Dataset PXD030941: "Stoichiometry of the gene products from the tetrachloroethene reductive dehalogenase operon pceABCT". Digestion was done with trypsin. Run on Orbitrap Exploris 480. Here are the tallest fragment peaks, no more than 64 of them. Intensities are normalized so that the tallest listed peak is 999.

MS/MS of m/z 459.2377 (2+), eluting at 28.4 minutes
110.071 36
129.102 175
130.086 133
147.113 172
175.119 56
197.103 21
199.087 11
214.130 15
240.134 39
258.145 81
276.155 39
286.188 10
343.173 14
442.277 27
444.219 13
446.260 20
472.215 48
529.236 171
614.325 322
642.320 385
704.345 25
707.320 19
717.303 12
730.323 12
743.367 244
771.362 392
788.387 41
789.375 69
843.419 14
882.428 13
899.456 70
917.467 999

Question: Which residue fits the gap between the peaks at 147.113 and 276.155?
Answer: Subtraction gives 129.042, which matches the residue mass of glutamate (E) (129.043).

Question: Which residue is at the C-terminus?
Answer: Lysine [K].

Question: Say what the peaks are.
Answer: 147.113 is y(1) +K, 276.155 is y(2) +E, 446.260 is y(4) +GL, 704.345 is y(6) +EE, 214.130 is b(2) +GR, 343.173 is b(3) +E, 472.215 is b(4) +E, 529.236 is b(5) +G, 642.320 is b(6) +L, 771.362 is b(7) +E, 129.102 is y(1)-H2O, 130.086 is y(1)-NH3, 258.145 is y(2)-H2O, 843.419 is y(7)-NH3, 197.103 is b(2)-NH3, 444.219 is a(4), 614.325 is a(6), 743.367 is a(7), 917.467 is precursor

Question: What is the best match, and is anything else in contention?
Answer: GREEGLEK (confident)

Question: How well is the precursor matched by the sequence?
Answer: Referenced to the computed m/z of 459.2380, the error is -0.6 ppm.

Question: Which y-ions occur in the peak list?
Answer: y1, y2, y4 and y6.

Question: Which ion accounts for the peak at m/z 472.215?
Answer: The peak at m/z 472.215 is assigned to b(4), which represents the first 4 residues (GREE), charge 1+.

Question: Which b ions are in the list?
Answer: b2, b3, b4, b5, b6 and b7.